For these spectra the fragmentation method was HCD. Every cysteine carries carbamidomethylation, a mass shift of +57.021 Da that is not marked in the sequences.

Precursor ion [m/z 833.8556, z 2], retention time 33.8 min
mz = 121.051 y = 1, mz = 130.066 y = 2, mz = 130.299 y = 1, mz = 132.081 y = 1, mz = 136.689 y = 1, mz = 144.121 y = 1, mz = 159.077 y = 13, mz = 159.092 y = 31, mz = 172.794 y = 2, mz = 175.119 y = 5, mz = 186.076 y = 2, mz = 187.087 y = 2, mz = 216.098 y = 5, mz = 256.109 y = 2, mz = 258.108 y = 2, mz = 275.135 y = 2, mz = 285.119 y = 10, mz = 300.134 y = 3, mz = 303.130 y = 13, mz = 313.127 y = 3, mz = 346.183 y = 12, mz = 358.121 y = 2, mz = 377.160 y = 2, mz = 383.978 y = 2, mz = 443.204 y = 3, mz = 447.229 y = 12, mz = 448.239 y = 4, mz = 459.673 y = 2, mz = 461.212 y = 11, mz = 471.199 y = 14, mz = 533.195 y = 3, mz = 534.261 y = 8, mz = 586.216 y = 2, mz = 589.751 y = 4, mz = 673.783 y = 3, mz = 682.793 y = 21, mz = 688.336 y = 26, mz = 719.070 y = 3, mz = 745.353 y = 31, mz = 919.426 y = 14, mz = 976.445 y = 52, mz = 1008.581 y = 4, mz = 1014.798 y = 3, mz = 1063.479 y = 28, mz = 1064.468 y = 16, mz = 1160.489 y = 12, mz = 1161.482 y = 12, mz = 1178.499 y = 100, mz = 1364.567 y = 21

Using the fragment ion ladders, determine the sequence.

Precursor: m/z 833.8556; charge: 2+; neutral mass: 1665.697 Da.

Here is the y series, read from the C-terminus and starting from water plus a proton (19.018):
y1 175.119: +156.101 = R
y3 346.183: +171.064 = a gap consistent with G + N
y4 447.229: +101.046 = T
y5 534.261: +87.032 = S
y7 688.336: +154.075 = a gap consistent with G + P
y8 745.353: +57.017 = G
y10 919.426: +174.073 = perhaps S + S
y11 976.445: +57.019 = G
y12 1063.479: +87.034 = S
y13 1178.499: +115.020 = perhaps D
y14 1364.567: +186.068 = W
Last y ion to MH+: 302.14 = an open gap

b series, N-terminal end first, starting from the mass of a proton (1.007):
b2 159.077: +158.070 = a gap consistent with A + S, or G + T
b3 216.098: +57.021 = G
b4 303.130: +87.032 = S

These steps get as far as <gap 158.070>GSW<gap 115.020>SG<gap 174.073>G<gap 154.075>ST<gap 171.064>R, leaving the gaps open.

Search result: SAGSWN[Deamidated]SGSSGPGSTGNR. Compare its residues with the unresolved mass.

158.070 = SA (calculated 158.069)
115.020 = N[Deamidated] (calculated 115.027)
174.073 = SS (calculated 174.064)
154.075 = PG (calculated 154.074)
171.064 = GN (calculated 171.064)
Calculated mass 1665.698 Da; observed 1665.697 Da.

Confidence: almost certain
Marked peaks:
m/z 159.077: b2+
m/z 159.092: immonium W
m/z 175.119: y1+
m/z 216.098: b3+
m/z 275.135: a4+
m/z 285.119: b4-H2O+
m/z 303.130: b4+
m/z 346.183: y3+
m/z 447.229: y4+
m/z 471.199: b5-H2O+
m/z 534.261: y5+
m/z 586.216: b6-H2O+
m/z 589.751: y13++
m/z 673.783: y14-H2O++
m/z 682.793: y14++
m/z 688.336: y7+
m/z 745.353: y8+
m/z 919.426: y10+
m/z 976.445: y11+
m/z 1063.479: y12+
m/z 1160.489: y13-H2O+
m/z 1161.482: y13-NH3+
m/z 1178.499: y13+
m/z 1364.567: y14+